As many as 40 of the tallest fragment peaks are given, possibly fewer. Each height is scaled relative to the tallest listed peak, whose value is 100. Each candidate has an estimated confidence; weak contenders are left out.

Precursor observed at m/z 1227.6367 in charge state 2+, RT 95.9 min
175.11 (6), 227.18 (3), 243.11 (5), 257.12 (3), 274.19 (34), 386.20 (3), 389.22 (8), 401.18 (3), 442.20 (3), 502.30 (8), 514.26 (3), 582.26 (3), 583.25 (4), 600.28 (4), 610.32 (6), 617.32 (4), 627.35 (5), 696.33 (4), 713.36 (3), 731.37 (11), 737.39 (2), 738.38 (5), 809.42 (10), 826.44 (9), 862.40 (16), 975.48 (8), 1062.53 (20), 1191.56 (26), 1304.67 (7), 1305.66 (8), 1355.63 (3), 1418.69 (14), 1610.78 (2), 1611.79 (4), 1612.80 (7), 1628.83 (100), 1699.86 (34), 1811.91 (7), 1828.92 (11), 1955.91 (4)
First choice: ILSANQQAPLNIESLMNDIDVR
Posterior probability: 0.99
Modified residues: none
Calculated monoisotopic mass: 2453.2584 Da
Matched intensity: 84%
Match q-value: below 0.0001
Protein's organism: Sordaria macrospora
Observed mass: 2453.259 Da
Explained peaks:
175.11 6 ?
227.18 3 b2
243.11 5 internal-NQ
257.12 3 internal-QQ
274.19 34 y2
386.20 3 internal-LSAN
389.22 8 y3
401.18 3 internal-SANQ
442.20 3 internal-ANQQ
502.30 8 y4
514.26 3 ?
582.26 3 ?
583.25 4 ?
600.28 4 ?
610.32 6 b6-NH3
617.32 4 y5
627.35 5 b6
696.33 4 ?
713.36 3 y6-H2O
731.37 11 y6
737.39 2 b7-H2O
738.38 5 b7-NH3
809.42 10 b8-NH3
826.44 9 b8
862.40 16 y7
975.48 8 y8
1062.53 20 y9
1191.56 26 y10
1304.67 7 ?
1305.66 8 ?
1355.63 3 ?
1418.69 14 y12
1610.78 2 ?
1611.79 4 y14-NH3
1612.80 7 y14-NH3 M+1
1628.83 100 y14
1699.86 34 y15
1811.91 7 ?
1828.92 11 ?
1955.91 4 ?

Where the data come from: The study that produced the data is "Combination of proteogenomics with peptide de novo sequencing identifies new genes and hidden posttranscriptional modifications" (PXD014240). The sample derives from Sordaria macrospora. Experimental condition: strain: R19027 (wild type); genotype: wild type; genome: PRJNA391581; material: mycelium; time: 7 days; medium: BMM liquid medium; method: trypsin digestion, pH 8. Proteins were proteolysed with trypsin.